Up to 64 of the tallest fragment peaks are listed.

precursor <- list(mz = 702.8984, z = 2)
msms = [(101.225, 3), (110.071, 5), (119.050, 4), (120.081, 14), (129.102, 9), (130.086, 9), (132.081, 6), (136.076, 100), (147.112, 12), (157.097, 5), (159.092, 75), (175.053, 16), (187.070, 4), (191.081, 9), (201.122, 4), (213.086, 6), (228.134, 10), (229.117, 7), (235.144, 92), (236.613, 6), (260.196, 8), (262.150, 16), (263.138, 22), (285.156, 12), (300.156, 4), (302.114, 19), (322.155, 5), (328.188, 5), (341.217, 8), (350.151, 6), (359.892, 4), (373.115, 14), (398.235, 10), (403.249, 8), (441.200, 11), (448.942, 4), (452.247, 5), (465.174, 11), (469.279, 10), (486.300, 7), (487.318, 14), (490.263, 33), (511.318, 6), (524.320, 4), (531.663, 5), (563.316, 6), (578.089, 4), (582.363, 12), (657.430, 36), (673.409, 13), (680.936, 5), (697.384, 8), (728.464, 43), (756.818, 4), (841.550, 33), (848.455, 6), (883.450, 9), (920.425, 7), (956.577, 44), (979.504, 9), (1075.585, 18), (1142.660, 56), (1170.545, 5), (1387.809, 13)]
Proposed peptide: VYWDLAGLNLIK
Posterior probability: 99%
Other candidates: none in contention
Monoisotopic mass: 1403.7813 Da | Mass error: +0.7 ppm | Protein match: T-cell immunomodulatory protein (Itfg1, Q8R4E1) | Protein positions: 381-392 | Precursor neutral mass: 1403.782 Da | Residues whose order the peaks leave open: V1-Y2, G7-L8, N9-L10
Peaks accounted for: {"y1-H2O": 129.102, "y1-NH3": 130.086, "imm. Y": 136.076, "y1": 147.112, "imm. W": 159.092, "internal-DL-CO": 201.122, "internal-LN": 228.134, "internal-DL": 229.117, "a2": 235.144, "y2": 260.196, "b2": 263.138, "internal-GLN": 285.156, "internal-DLA": 300.156, "internal-WD": 302.114, "internal-YW-CO": 322.155, "internal-LNL": 341.217, "internal-YW": 350.151, "internal-YWD": 465.174, "y4": 487.318, "y10-NH3^2+": 563.316, "y6": 657.430, "y7": 728.464, "y8": 841.550, "y9": 956.577, "y10": 1142.660}

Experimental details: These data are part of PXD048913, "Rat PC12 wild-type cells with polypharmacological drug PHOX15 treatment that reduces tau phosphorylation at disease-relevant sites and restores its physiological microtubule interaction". The material is from Rattus norvegicus. The peptides result from digestion with trypsin. Data were collected on Q Exactive.